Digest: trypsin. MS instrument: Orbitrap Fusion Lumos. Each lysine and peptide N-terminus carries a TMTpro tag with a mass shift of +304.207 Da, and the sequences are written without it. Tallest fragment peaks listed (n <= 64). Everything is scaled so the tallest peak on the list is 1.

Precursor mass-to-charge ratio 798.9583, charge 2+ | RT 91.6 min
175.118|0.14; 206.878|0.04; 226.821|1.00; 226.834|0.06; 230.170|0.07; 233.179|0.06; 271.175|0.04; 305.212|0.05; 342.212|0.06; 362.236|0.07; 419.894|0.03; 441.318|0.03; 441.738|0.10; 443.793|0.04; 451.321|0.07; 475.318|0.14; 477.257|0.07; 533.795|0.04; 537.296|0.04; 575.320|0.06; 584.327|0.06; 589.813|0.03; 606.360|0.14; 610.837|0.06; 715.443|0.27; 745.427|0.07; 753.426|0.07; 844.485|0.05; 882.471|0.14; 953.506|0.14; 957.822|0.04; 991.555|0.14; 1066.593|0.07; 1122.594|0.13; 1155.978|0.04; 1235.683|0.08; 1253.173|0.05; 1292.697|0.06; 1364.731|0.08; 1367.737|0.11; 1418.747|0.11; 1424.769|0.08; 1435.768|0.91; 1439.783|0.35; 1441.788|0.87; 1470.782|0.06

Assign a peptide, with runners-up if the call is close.
1. GLMFEALTAAIR (prob. 99%)

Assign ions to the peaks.
175.12 [y1] | 271.18 [y2-NH3] | 305.21 [cleaved tag] | 342.21 [y3-NH3] | 362.24 [b1] | 475.32 [b2] | 606.36 [b3] | 715.44 [y7] | 753.43 [b4] | 844.49 [y8] | 882.47 [b5] | 953.51 [b6] | 991.56 [y9] | 1066.59 [b7] | 1122.59 [y10] | 1235.68 [y11]

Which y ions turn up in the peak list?
y1, y7, y8, y9, y10 and y11.

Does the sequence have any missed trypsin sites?
No site was missed.

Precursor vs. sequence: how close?
Referenced to the computed m/z of 798.9588, the error is -0.6 ppm.